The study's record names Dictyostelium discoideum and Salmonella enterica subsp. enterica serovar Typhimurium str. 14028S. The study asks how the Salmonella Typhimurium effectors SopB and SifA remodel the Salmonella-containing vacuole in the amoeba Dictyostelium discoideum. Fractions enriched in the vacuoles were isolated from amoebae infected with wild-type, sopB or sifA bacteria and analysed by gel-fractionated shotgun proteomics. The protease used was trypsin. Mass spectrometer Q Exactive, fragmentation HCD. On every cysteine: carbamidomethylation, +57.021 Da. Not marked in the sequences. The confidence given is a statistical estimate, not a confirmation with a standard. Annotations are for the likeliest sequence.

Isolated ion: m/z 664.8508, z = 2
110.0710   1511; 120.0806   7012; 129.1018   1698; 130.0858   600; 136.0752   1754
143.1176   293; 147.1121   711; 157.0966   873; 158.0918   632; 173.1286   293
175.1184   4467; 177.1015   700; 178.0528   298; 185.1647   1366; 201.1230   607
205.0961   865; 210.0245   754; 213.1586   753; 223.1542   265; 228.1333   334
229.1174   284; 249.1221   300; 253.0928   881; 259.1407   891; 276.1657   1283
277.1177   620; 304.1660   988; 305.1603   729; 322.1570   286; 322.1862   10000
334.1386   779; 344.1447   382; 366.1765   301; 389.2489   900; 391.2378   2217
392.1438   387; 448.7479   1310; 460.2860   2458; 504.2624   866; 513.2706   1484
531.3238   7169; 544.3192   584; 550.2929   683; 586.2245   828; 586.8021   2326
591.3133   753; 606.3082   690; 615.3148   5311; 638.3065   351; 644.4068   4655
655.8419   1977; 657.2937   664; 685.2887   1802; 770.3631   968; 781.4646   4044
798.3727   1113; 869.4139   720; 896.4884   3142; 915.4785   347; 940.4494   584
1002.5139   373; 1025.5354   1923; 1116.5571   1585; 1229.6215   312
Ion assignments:
m/z 175.1184: y1+ +R
m/z 276.1657: y2+ +T
m/z 389.2489: y3+ +I
m/z 460.2860: y4+ +A
m/z 531.3238: y5+ +A
m/z 644.4068: y6+ +I
m/z 781.4646: y7+ +H
m/z 391.2378: y7++
m/z 896.4884: y8+ +D
m/z 448.7479: y8++
m/z 1025.5354: y9+ +E
m/z 513.2706: y9++
m/z 586.8021: y10++ +F
m/z 1229.6215: y11+ +G
m/z 615.3148: y11++
m/z 157.0966: b2+ +VG
m/z 304.1660: b3+ +F
m/z 685.2887: b6+ +EDH
m/z 798.3727: b7+ +I
m/z 869.4139: b8+ +A
m/z 940.4494: b9+ +A
m/z 158.0918: y1-NH3+
m/z 259.1407: y2-NH3+
m/z 504.2624: y9-H2O++
m/z 606.3082: y11-H2O++
m/z 129.1018: a2+
m/z 657.2937: a6+
m/z 655.8419: parent-H2O++
m/z 177.1015: int. GF-CO
m/z 205.0961: int. GF
m/z 249.1221: int. FE-CO
m/z 253.0928: int. DH
m/z 277.1177: int. FE
m/z 322.1862: int. HIA
m/z 334.1386: int. GFE
m/z 366.1765: int. DHI
m/z 392.1438: int. FED
m/z 110.0710: Imm-H
m/z 120.0806: Imm-F
Proposed peptides:
#1 VGFEDHIAAITR | 0.99
Modifications: none | Molecular formula: C59H93N17O18 | Cleavages seen: 11 of 11